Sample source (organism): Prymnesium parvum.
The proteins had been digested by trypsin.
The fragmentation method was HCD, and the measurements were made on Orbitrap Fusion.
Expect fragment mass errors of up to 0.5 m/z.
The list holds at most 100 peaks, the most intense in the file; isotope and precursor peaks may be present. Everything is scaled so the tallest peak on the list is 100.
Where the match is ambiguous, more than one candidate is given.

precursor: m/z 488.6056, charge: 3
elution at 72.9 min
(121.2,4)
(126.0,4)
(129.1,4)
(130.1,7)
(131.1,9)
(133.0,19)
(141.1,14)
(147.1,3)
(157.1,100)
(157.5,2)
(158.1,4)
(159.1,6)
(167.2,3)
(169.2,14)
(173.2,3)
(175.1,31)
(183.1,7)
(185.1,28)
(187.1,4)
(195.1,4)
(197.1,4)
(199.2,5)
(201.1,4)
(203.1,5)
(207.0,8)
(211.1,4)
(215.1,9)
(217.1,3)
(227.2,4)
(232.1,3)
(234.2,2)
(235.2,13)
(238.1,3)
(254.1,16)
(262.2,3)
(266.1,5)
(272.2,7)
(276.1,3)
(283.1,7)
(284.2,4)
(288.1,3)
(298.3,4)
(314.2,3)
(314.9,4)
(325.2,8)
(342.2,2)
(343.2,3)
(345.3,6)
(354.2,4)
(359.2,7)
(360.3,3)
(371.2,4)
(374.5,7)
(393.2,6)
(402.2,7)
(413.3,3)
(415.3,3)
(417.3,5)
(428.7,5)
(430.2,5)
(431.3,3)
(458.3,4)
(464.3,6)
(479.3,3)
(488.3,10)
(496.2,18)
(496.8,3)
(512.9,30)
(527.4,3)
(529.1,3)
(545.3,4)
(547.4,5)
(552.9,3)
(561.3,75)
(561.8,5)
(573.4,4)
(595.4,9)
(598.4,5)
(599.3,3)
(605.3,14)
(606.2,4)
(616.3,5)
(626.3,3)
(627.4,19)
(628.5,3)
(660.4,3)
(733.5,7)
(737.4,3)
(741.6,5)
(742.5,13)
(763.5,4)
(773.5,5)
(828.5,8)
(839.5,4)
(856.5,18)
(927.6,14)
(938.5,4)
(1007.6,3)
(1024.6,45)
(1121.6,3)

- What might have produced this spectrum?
  AISAPPANFVHALR
P(correct): 0.99

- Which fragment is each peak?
  - 157.1: a2+ or y1-H2O+
- 167.2: b2-H2O+
- 175.1: y1+
- 185.1: b2+
- 254.1: b3-H2O+
- 272.2: b3+
- 288.1: y2+
- 325.2: b4-H2O+
- 343.2: b4+
- 359.2: y3+
- 479.3: y4-NH3+
- 496.2: y4+
- 512.9: y9++
- 561.3: y10++
- 595.4: y5+
- 742.5: y6+
- 856.5: y7+
- 927.6: y8+
- 1024.6: y9+
- 1121.6: y10+

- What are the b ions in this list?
  b2, b3 and b4.

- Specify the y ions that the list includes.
  y1, y2, y3, y4, y5, y6, y7, y8, y9 and y10.

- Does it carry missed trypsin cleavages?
  No missed cleavages.

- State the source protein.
  Elongation factor 1-beta (AB1Y20_000683, A0AB34K8Q3), residues 35 to 48.